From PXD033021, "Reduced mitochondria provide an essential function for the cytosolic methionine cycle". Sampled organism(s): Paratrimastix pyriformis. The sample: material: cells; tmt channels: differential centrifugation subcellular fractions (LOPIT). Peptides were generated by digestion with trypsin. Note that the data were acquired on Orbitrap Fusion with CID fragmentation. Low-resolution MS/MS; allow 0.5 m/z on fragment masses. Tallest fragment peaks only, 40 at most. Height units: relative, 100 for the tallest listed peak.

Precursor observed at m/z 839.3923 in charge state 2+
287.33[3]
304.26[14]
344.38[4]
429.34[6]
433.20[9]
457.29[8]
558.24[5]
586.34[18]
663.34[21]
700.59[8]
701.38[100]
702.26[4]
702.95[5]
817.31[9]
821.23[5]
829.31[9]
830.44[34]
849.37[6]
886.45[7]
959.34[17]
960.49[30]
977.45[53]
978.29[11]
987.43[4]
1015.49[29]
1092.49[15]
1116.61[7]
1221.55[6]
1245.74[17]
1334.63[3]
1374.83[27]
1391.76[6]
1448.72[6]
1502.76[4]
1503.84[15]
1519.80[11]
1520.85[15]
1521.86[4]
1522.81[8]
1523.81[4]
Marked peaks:
304.26	y2 +ER
433.20	y3 +E
663.34	y5 +TE
849.37	y7 +GE
977.45	y8 +Q
1092.49	y9 +D
1221.55	y10 +E
1334.63	y11 +L
1391.76	y12 +G
287.33	b1 +[TMT6plex]-G
344.38	b2 +G
457.29	b3 +L
586.34	b4 +E
701.38	b5 +D
829.31	b6 +Q
886.45	b7 +G
1015.49	b8 +E
1116.61	b9 +T
1245.74	b10 +E
1374.83	b11 +E
1503.84	b12 +E
959.34	y8-H2O
960.49	y8-NH3
429.34	a3
558.24	a4
987.43	a8
830.44	p-H2O 2+
702.26	b5 iso1
978.29	y8 iso1
Putative peptide: [TMT6plex]-GGLEDQGETEEER
Probability: 99%
Also possible: none found
Error: +0.5 ppm | Intensity explained: 86% | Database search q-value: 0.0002 | Protein: Dedicator of cytokinesis protein 7 (PAPYR_8543, A0ABQ8UAH6) | Taxon: Paratrimastix pyriformis | Order not shown by the fragments: none